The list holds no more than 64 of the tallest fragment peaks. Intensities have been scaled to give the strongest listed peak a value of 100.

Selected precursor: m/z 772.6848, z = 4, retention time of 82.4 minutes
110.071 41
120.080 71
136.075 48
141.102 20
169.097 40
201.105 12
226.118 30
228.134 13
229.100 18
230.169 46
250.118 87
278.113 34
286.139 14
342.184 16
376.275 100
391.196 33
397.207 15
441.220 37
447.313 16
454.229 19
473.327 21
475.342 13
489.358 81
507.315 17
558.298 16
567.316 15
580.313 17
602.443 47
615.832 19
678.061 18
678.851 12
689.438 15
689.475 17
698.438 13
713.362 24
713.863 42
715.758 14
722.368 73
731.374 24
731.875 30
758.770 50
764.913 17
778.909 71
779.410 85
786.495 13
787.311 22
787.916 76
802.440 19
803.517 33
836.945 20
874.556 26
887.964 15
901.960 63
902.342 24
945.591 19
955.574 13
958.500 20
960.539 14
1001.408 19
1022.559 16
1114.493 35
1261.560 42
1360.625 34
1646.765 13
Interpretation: [TMT6plex]-AVAWLHDHAGSSIPMLVQAANSLLK[TMT6plex] (0.99)
Modifications: a TMT 6/10/11-plex tag on the N-terminus and a TMT 6/10/11-plex tag on K25
Molecular formula: C134[13C]8H229N35[15N]2O37S
Monoisotopic mass: 3086.7105 Da
Cleavages seen: 14 of 24
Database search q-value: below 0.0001
Protein: von Willebrand factor A domain-containing protein 5A (Vwa5a, Q99KC8)
Location: 759-783
Order not shown by the fragments: A1-D7, G10-S12, P14-M15, V17-Q18
Fragment assignments:
H immonium	110.07
tag ion	230.17
int. IPM	342.18
y1	376.28
y2	489.36
b8^2	580.31
y3	602.44
b9^2	615.83
b11-H2O^2	678.85
y4	689.48
b12-H2O^2	722.37
b12^2	731.37
b12^2 13C	731.88
b13-H2O^2	778.91
b13-H2O^2 13C	779.41
y5-NH3	786.50
b13^2	787.92
y5	803.52
y6	874.56
b15^2	901.96
y7	945.59
b16^2	958.50
b7	1022.56

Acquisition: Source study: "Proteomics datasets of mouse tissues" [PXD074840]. This sample is of Mus musculus origin. Enzyme: trypsin. Fragment spectra were generated by HCD and measured on Orbitrap Exploris 240.